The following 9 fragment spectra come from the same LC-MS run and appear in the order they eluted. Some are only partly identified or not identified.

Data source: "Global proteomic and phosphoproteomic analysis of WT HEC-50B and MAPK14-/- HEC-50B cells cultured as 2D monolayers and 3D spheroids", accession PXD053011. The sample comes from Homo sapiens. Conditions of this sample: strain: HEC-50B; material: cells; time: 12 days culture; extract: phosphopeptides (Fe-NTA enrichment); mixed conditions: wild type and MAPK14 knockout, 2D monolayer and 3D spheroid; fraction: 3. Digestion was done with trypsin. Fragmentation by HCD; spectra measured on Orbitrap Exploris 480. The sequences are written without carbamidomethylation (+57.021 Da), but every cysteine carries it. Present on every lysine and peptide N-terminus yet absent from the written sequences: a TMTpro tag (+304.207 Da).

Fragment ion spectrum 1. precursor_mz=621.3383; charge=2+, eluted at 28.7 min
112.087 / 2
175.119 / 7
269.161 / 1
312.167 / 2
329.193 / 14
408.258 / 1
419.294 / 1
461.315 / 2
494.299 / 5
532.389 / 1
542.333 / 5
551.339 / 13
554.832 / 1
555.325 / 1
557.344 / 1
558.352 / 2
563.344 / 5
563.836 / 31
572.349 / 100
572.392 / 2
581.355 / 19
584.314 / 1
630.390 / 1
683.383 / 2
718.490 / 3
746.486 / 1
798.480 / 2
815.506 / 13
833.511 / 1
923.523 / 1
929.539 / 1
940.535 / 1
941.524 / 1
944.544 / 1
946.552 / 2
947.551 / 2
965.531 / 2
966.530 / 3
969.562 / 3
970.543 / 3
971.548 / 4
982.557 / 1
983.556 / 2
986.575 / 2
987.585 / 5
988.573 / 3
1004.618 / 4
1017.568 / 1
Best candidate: RVSVS[+79.9663]PGR
Conf.: 0.99
Measured neutral mass: 1240.662 Da; Termini: one end was not made by the enzyme
Peak identities:
- imm R-NH3, 112.087
- y1, 175.119
- y3-NH3, 312.167
- y3, 329.193
- b5-H3PO4 2+, 408.258
- b1, 461.315
- a2, 532.389
- prec-H3PO4 2+, 572.349
- y6-H3PO4, 584.314
- b3-NH3, 630.390
- y7-H3PO4, 683.383
- a4, 718.490
- b4, 746.486
- b5-H3PO4, 815.506
- b7-H3PO4, 969.562

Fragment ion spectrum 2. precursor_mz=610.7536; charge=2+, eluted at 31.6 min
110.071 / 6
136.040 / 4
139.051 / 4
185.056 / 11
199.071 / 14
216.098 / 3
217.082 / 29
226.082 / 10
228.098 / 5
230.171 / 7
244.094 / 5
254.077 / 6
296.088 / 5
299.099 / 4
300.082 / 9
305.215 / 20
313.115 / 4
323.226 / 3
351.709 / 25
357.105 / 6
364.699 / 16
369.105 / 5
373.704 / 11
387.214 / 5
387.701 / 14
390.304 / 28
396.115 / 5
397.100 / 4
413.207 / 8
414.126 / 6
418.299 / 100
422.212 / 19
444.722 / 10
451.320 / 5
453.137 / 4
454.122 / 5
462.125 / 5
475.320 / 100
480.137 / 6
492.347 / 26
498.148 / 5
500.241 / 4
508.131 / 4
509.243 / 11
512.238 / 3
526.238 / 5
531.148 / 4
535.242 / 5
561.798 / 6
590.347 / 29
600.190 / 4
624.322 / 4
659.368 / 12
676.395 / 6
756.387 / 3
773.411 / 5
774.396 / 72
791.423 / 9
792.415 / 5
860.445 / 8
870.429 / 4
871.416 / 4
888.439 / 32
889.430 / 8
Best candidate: LGDS[+79.9663]DNES
Conf.: 0.98
Measured neutral mass: 1219.493 Da; Termini: one end was not made by the enzyme
Peak identities:
- int(NE-CO), 216.098
- y2-H2O, 217.082
- int(NE-H2O), 226.082
- int(NE), 244.094
- whole tag, 305.215
- a1, 390.304
- b1, 418.299
- b2, 475.320
- b3, 590.347
- b4-H3PO4, 659.368
- b5-H3PO4, 774.396
- b6-H3PO4, 888.439

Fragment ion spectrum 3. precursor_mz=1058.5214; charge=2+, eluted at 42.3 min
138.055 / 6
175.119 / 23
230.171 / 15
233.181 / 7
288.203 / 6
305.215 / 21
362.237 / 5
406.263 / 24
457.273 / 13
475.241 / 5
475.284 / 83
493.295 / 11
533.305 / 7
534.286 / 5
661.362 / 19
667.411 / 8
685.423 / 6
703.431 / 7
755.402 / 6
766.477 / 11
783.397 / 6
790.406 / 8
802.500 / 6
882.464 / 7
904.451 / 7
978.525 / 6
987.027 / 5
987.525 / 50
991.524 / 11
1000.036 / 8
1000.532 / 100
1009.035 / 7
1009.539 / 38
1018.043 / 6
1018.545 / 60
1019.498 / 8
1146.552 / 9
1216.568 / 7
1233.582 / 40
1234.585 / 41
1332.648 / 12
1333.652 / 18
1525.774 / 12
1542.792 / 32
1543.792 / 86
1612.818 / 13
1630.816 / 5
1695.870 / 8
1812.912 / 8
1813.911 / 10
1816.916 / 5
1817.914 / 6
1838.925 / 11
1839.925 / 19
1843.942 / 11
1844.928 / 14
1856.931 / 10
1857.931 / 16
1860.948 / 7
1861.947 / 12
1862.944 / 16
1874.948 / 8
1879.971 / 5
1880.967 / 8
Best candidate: TS[+79.9663]PLVSQNNEQGSTLR via the M+1 peak
Conf.: 0.98
Measured neutral mass: 2115.028 Da (M+1 peak)
Peak identities:
- y1, 175.119
- y2, 288.203
- whole tag, 305.215
- b1, 406.263
- b2-H3PO4, 475.284
- y5, 533.305
- y6, 661.362
- b4-H3PO4, 685.423
- a4, 755.402
- b4, 783.397
- y7, 790.406
- b5, 882.464
- y8, 904.451
- prec-H3PO4 2+, 1009.035
- prec-H3PO4 2+ isotope, 1009.539
- y10, 1146.552
- y11-NH3, 1216.568
- y11, 1233.582
- y11 isotope, 1234.585
- y12, 1332.648
- y12 isotope, 1333.652
- y14-NH3, 1525.774
- y14, 1542.792
- y14 isotope, 1543.792

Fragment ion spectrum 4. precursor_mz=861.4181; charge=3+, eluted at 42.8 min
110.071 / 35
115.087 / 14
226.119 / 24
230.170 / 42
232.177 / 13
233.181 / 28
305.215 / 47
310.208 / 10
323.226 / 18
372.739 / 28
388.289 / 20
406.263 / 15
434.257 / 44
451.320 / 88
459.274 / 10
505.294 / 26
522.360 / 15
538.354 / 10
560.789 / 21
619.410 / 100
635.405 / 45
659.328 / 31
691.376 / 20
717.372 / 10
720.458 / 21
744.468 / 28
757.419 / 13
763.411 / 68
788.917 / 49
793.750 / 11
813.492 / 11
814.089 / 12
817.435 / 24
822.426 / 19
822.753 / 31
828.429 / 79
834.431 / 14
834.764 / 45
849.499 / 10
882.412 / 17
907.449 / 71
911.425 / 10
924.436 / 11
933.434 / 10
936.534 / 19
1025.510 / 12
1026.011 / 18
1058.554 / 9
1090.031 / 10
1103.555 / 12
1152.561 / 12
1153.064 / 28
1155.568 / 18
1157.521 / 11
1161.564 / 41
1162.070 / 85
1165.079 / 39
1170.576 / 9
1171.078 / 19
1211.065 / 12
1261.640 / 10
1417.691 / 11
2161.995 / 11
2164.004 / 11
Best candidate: EAWTDGRQS[+79.9663]TESETPAK via the M+1 peak
Conf.: 0.95
Measured neutral mass: 2581.232 Da (M+1 peak)
Peak identities:
- whole tag, 305.215
- y3 2+, 310.208
- a1, 406.263
- b1, 434.257
- y1, 451.320
- b2, 505.294
- y2, 522.360
- b7 2+, 560.789
- y3, 619.410
- b9-H3PO4 2+, 659.328
- b3, 691.376
- y4, 720.458
- y12-H3PO4 2+, 788.917
- prec-H3PO4 3+, 828.429
- y5, 849.499
- b13-H3PO4 2+, 882.412
- b5, 907.449
- y6, 936.534
- y16-H3PO4 2+, 1025.510
- y16-H3PO4 2+ isotope, 1026.011

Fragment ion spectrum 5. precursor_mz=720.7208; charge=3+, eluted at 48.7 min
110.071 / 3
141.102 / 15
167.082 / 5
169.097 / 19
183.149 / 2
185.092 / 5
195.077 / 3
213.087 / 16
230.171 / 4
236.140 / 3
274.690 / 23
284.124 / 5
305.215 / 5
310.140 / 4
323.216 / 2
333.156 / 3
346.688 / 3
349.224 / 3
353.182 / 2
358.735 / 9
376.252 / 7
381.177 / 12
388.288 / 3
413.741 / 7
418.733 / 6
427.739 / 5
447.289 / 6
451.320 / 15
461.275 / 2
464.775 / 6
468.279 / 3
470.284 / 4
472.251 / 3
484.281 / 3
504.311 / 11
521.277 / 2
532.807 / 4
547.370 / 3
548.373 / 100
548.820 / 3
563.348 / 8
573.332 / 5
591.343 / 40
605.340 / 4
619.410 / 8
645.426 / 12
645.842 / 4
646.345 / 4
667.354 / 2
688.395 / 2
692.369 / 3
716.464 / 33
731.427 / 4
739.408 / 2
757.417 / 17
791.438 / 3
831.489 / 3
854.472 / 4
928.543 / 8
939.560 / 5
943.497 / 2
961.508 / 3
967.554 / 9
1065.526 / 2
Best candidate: YHSVST[+79.9663]PPVYPPK
Conf.: 0.65
Not ruled out: YHSVS[+79.9663]TPPVYPPK (confidence 0.30); YHSVSTPPVY[+79.9663]PPK (confidence 0.05)
Same sequence; the site is what is uncertain.
Measured neutral mass: 2159.141 Da
Peak identities (best match):
- imm H, 110.071
- y2 2+, 274.690
- whole tag, 305.215
- y3 2+, 323.216
- b3 2+, 346.688
- y1, 451.320
- b1, 468.279
- y2, 548.373
- b2, 605.340
- y3, 645.426
- b3, 692.369
- b4, 791.438
- b6-H3PO4, 961.508

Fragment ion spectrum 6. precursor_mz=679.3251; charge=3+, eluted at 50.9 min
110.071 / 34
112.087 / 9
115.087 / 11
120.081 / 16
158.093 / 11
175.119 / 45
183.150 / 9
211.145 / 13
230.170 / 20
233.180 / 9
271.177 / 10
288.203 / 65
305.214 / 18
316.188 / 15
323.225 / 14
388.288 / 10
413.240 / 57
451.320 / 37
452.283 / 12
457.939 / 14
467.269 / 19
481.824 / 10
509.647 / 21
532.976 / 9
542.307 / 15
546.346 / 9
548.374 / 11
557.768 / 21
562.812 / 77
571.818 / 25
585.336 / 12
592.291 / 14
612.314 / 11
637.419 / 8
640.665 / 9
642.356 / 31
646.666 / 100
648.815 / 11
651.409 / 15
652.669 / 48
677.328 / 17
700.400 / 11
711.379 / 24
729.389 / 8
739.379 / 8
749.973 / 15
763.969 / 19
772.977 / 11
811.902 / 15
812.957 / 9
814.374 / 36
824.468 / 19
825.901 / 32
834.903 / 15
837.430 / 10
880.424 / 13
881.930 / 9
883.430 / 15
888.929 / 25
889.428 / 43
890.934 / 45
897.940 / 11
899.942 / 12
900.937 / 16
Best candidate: FCS[+79.9663]N[+0.9840]SGRLSGPAELR
Conf.: 0.80
Measured neutral mass: 2034.953 Da
Peak identities:
- imm R-NH3, 112.087
- imm F, 120.081
- y1-NH3, 158.093
- y1, 175.119
- y2-NH3, 271.177
- y2, 288.203
- whole tag, 305.214
- b1, 452.283
- y11-H2O 2+, 562.812
- y11 2+, 571.818
- y5, 585.336
- b2, 612.314
- y6, 642.356
- prec-H3PO4 3+, 646.666
- b9-H3PO4 2+, 648.815
- b10-H3PO4 2+, 677.328
- y7-H2O, 711.379
- y7, 729.389
- y8-H2O, 824.468
- b13-H3PO4 2+, 825.901

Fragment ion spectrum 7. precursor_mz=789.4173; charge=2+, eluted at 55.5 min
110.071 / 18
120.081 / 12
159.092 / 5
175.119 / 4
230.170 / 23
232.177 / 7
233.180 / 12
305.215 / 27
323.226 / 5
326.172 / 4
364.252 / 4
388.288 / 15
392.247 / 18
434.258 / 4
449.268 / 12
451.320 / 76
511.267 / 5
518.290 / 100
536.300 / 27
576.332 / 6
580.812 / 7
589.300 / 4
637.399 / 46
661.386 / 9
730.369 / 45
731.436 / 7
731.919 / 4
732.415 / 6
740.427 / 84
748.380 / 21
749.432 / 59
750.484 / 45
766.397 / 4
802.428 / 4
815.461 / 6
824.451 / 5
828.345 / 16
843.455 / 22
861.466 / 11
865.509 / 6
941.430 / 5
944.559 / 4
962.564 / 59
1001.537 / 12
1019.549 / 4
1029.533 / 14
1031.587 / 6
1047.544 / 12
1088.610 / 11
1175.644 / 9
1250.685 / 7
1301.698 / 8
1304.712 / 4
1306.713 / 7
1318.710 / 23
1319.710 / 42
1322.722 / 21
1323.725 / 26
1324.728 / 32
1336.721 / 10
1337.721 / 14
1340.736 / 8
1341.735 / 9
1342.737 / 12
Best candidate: SGS[+79.9663]PDLWK
Conf.: 0.99
Measured neutral mass: 1576.820 Da; Termini: one end was not made by the enzyme
Peak identities:
- imm W, 159.092
- whole tag, 305.215
- int(PDL), 326.172
- a1, 364.252
- b1, 392.247
- b2, 449.268
- y1, 451.320
- b3-H3PO4, 518.290
- y2, 637.399
- b5-H3PO4, 730.369
- prec-H3PO4 2+, 740.427
- y3, 750.484
- b5, 828.345
- b6-H3PO4, 843.455
- y4, 865.509
- b6, 941.430
- y5-H2O, 944.559
- y5, 962.564
- b7-H3PO4, 1029.533
- y6-H3PO4, 1031.587
- y7-H3PO4, 1088.610

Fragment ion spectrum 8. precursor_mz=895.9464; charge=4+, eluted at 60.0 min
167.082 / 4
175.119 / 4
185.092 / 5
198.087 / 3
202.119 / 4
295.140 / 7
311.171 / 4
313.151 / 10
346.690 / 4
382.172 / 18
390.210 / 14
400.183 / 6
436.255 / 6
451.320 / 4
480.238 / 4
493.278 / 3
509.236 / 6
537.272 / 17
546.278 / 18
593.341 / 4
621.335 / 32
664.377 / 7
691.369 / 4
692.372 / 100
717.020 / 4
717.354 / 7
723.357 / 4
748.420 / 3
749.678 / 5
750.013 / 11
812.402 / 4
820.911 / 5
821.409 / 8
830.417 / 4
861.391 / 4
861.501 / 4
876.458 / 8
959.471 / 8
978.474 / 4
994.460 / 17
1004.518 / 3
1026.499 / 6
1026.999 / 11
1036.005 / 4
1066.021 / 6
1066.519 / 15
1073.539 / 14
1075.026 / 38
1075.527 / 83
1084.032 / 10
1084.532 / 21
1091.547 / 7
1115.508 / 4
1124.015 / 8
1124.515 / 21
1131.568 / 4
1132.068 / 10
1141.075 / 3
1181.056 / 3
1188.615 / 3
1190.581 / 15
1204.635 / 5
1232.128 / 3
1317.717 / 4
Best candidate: none found
Measured neutral mass: 3579.756 Da

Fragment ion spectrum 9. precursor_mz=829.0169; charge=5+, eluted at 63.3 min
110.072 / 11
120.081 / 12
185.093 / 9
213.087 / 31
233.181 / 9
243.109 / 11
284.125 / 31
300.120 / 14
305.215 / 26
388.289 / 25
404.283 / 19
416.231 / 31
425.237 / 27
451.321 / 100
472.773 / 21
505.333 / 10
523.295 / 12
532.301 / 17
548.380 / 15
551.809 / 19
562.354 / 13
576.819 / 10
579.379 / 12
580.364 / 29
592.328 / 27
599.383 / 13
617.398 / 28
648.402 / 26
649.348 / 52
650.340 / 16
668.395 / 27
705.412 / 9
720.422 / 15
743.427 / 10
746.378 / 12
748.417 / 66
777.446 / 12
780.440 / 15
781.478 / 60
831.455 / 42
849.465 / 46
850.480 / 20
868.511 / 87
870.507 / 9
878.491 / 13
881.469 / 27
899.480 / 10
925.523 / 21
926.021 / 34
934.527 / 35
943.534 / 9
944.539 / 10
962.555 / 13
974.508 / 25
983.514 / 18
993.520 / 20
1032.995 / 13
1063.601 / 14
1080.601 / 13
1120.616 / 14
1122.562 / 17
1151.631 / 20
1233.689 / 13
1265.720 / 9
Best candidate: ATDGVTLTGINQTGDQSLPSKPS[+79.9663]SVS[+79.9663]SYEK via the M+1 peak
Conf.: 0.15
Not ruled out: ATDGVTLTGINQTGDQSLPSKPS[+79.9663]SVSS[+79.9663]YEK via the M+1 peak (confidence 0.15); ATDGVTLTGINQTGDQSLPSKPSS[+79.9663]VS[+79.9663]SYEK via the M+1 peak (confidence 0.10); ATDGVTLTGINQTGDQSLPSKPSS[+79.9663]VSS[+79.9663]YEK via the M+1 peak (confidence 0.10)
Same sequence; the site is what is uncertain.
Measured neutral mass: 4140.048 Da (M+1 peak)
Peak identities (best match):
- whole tag, 305.215
- y1, 451.321
- y2-H2O, 562.354
- y2, 580.364
- b3, 592.328
- int(PSK-H2O), 599.383
- int(PSK), 617.398
- b4, 649.348
- a5, 720.422
- y3, 743.427
- b5, 748.417
- b6-H2O, 831.455
- b6, 849.465
- y5-H3PO4, 899.480
- b7-H2O, 944.539
- b7, 962.555
- y12-H3PO4 2+, 983.514
- b8, 1063.601
- b9, 1120.616